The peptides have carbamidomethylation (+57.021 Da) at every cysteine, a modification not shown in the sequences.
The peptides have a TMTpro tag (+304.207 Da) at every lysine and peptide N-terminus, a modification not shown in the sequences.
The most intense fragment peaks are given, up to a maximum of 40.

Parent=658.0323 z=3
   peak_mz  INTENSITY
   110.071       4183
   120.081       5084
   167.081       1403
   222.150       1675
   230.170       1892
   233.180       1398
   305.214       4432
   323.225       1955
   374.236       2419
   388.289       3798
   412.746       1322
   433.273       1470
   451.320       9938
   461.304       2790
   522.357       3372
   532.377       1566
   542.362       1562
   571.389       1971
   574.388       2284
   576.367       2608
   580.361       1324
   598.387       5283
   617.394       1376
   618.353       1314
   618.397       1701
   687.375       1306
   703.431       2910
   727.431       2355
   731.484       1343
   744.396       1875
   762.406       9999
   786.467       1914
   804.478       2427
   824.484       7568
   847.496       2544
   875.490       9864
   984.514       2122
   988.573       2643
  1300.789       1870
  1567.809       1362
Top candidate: QANSGLICPEFK
ID confidence: 99%
PTMs: only the fixed ones
Molecular formula: C75[13C]14H144N18[15N]4O25S
Calculated monoisotopic mass: 1971.0745 Da
Error: +0.3 ppm
Matched intensity: 57%
Backbone bonds with an ion: 9 of 11
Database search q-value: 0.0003
Neutral mass: 1971.075 Da
Residues the ladder does not order: A2-N3, S4-G5
Ion assignments:
451.320: y1
598.387: y2
727.431: y3
824.484: y4
412.746: y4 2+
984.514: y5
433.273: b1
618.353: b3
762.406: b5
875.490: b6
988.573: b7
687.375: b4-H2O
744.396: b5-H2O
847.496: a6
120.081: Imm-F
305.214: tag ion

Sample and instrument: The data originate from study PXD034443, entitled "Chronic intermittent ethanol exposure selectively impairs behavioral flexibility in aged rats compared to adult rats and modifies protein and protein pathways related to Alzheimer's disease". The sample under study is from Rattus norvegicus. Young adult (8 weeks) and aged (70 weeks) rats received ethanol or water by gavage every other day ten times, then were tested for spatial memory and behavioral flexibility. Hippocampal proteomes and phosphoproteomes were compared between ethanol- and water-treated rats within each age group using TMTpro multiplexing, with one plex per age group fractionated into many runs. Conditions of this sample: material: hippocampus; time: aged (70 weeks old at start); tmt mix: ethanol gavage and water gavage rats; fraction: 17. Proteins were subjected to digestion with trypsin. These spectra were measured on Q Exactive HF.